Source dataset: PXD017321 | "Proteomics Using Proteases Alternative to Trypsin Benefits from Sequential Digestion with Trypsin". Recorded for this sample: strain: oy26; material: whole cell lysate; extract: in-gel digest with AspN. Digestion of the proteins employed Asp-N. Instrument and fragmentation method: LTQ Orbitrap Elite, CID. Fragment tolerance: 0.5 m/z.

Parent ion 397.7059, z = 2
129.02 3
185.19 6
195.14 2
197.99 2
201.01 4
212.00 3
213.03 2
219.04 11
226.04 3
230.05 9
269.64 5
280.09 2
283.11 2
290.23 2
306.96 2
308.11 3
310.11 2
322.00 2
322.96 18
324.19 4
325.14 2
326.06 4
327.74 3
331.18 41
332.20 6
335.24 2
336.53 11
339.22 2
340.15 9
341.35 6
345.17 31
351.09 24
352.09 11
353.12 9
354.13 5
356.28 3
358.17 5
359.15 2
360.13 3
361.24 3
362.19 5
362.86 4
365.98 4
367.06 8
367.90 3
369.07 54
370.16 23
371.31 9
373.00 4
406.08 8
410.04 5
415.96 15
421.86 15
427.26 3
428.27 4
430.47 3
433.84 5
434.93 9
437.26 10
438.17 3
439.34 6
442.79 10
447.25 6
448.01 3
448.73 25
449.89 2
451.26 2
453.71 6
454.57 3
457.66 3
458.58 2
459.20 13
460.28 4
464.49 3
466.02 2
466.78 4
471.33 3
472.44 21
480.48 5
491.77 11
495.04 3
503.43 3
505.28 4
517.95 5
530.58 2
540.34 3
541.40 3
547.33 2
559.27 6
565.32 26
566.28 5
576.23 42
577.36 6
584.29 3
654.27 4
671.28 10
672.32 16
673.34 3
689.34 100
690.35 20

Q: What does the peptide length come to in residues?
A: Its length is 7 residues.

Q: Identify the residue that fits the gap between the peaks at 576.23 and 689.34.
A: The match is leucine or isoleucine (L/I): gap 113.11, residue mass 113.08.

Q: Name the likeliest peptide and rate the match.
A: DNKFAIS
Probability correct: 0.98
Next best: -

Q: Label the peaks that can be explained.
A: 219.04 y2+; 290.23 y3+; 437.26 y4+; 565.32 y5+; 230.05 b2+; 358.17 b3+; 505.28 b4+; 576.23 b5+; 689.34 b6+; 345.17 b6++; 547.33 y5-H2O+; 331.18 y6-H2O++; 212.00 b2-H2O+; 340.15 b3-H2O+; 559.27 b5-NH3+; 671.28 b6-H2O+; 672.32 b6-NH3+; 438.17 y4+ isotope; 566.28 y5+ isotope; 577.36 b5+ isotope; 673.34 b6-NH3+ isotope; 690.35 b6+ isotope

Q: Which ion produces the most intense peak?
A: The signal at m/z 689.34 corresponds to b6+, namely the first 6 residues (DNKFAI), charge 1+.

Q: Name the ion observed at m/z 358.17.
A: m/z 358.17, ion b3+, the first 3 residues (DNK), charge 1+.

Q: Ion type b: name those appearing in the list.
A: b2, b3, b4, b5 and b6.

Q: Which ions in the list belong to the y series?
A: y2, y3, y4 and y5.